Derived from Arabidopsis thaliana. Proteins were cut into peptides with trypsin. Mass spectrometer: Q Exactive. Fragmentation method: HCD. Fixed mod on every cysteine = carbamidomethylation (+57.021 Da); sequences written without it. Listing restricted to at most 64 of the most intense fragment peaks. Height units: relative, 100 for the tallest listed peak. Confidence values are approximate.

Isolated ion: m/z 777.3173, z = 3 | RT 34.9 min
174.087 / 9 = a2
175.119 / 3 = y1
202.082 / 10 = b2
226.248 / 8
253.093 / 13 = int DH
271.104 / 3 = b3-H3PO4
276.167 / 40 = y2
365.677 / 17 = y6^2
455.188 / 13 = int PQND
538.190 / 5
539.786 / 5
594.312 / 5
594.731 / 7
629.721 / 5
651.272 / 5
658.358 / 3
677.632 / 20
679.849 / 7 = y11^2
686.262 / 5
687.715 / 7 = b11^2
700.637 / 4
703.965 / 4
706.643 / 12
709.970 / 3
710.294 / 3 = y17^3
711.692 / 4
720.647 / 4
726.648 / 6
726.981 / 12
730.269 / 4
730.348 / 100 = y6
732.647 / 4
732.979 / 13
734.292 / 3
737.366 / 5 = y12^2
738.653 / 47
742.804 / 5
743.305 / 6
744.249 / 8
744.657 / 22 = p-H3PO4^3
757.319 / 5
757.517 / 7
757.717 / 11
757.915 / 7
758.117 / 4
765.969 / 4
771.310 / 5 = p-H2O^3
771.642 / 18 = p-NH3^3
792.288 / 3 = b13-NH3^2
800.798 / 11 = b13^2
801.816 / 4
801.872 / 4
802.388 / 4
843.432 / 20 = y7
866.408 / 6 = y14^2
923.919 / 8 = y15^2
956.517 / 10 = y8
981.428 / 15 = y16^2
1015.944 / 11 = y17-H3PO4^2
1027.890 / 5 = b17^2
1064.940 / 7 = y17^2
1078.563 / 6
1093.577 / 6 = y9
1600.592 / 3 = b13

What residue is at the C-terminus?
Arginine (R)

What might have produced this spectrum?
1. NSS[+79.9663]DDEEDHQHLIPQNDTR (very high)